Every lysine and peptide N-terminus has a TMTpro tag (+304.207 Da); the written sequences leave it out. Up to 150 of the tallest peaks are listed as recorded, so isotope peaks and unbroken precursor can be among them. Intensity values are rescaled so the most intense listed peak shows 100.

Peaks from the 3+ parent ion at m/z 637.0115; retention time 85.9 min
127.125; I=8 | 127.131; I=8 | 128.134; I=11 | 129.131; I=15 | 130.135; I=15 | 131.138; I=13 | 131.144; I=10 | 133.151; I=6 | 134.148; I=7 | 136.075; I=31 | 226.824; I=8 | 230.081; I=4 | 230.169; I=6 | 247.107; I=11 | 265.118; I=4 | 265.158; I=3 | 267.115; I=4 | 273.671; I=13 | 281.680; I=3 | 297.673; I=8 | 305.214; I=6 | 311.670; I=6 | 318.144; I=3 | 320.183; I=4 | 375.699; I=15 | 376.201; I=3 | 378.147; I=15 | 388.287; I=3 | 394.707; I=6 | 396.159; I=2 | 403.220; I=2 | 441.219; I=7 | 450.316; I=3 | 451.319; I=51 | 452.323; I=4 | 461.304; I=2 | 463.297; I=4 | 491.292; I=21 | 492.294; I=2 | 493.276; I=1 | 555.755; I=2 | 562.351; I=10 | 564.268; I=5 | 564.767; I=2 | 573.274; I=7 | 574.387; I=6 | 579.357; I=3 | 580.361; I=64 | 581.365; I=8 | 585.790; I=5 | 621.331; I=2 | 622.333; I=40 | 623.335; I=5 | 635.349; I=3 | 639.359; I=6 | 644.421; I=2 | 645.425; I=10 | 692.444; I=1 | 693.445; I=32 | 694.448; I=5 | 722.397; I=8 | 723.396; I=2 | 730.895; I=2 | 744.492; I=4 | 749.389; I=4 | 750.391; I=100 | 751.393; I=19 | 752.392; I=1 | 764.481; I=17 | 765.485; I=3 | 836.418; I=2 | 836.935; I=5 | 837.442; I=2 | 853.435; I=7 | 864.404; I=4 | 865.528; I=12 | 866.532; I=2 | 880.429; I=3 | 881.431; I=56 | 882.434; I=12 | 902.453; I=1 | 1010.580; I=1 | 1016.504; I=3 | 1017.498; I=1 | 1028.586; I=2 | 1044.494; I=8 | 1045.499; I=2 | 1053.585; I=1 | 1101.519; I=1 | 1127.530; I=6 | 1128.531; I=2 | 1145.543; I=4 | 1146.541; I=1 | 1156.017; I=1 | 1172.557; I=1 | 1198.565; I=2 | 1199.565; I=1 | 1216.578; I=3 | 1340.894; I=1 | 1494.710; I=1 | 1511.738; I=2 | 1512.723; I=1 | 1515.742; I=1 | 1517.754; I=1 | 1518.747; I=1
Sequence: WMQMYTALEK (high)
Intensity explained: 79%
Protein: Citrate synthase (cit, Q6MK98)
Position in protein: 302-311
Taxon: Bdellovibrio bacteriovorus
Stretches of unproven order: none
Matched peaks:
| m/z | ion |
|---|---|
| 750.391 | b3 |
| 580.361 | y2 |
| 881.431 | b4 |
| 451.319 | y1 |
| 622.333 | b2 |
| 693.445 | y3 |
| 136.075 | imm(Y) |
| 491.292 | b1 |
| 751.393 | b3 isotope |
| 764.481 | y4 |
| 130.135 | reporter |
| 129.131 | reporter |
| 378.147 | int(MYT-H2O) |
| 131.138 | reporter |
| 882.434 | b4 isotope |
| 865.528 | y5 |
| 128.134 | reporter |
| 247.107 | int(YT-H2O) |
| 131.144 | reporter |
| 562.351 | y2-H2O |
| 1044.494 | b5 |
| 127.131 | reporter |
| 127.125 | reporter |
| 722.397 | a3 |
| 581.365 | y2 isotope |
| 134.148 | reporter |
| 853.435 | a4 |
| 133.151 | reporter |
| 1127.530 | b6-H2O |
| 305.214 | intact tag |
| 694.448 | y3 isotope |
| 623.335 | b2 isotope |
| 463.297 | a1 |
| 452.323 | y1 isotope |
| 864.404 | b4-NH3 |
| 1145.543 | b6 |
| 265.118 | int(YT) |
| 281.680 | y2-H2O^2+ |
| 635.349 | y8-H2O^2+ |
| 765.485 | y4 isotope |
| 1216.578 | b7 |
| 1016.504 | a5 |
| 1045.499 | b5 isotope |
| 1028.586 | y6 |
| 1198.565 | b7-H2O |
| 492.294 | b1 isotope |
| 396.159 | int(MYT) |
| 866.532 | y5 isotope |
| 1128.531 | b6-H2O isotope |
| 723.396 | a3 isotope |
| 752.392 | b3 2nd isotope |
| 1146.541 | b6 isotope |
| 1010.580 | y6-H2O |
| 1199.565 | b7-H2O isotope |

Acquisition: Organism(s): Bdellovibrio bacteriovorus HD100. Sample conditions: strain: HD100 and K-12 MG1655; material: cell pellet; genotype: wild type; medium: Ca/HEPES buffer. The proteins were cleaved with trypsin. Spectra from Orbitrap Fusion Lumos.